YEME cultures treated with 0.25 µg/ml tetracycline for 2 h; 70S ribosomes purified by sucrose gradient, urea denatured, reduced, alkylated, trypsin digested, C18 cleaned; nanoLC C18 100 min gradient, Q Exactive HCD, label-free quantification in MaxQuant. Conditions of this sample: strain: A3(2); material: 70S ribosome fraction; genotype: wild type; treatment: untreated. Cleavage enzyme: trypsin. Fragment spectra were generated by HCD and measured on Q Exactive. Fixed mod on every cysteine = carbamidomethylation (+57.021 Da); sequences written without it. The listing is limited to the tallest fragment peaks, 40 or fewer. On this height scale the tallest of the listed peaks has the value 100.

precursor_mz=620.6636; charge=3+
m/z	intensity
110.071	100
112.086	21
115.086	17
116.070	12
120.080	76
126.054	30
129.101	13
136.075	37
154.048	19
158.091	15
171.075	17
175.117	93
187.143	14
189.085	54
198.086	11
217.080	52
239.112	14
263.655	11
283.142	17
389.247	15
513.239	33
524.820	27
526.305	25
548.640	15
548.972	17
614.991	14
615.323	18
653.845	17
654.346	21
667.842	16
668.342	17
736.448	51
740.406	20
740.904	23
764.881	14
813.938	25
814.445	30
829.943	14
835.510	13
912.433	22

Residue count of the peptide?
Length: 15 residues.

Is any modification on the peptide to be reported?
Modifications to report: none.

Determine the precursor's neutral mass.
Evaluating 3 × (m/z − 1.00728) gives 1858.969 Da.

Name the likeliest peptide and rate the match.
SEFYREGRVPLHTLR [99%]

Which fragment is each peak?
175.117 → y1
389.247 → y3
526.305 → y4
263.655 → y4^2+
736.448 → y6
835.510 → y7
524.820 → y9^2+
548.640 → y13^3+
217.080 → b2
513.239 → b8^2+
667.842 → b11^2+
158.091 → y1-NH3
740.406 → y12-NH3^2+
813.938 → y13-NH3^2+
189.085 → a2
614.991 → precursor-NH3^3+
239.112 → int(HT)
110.071 → imm H
112.086 → imm R-NH3
120.080 → imm F
136.075 → imm Y
548.972 → y13^3+ M+1
615.323 → precursor-NH3^3+ M+1
668.342 → b11^2+ M+1
740.904 → y12-NH3^2+ M+1
814.445 → y13-NH3^2+ M+1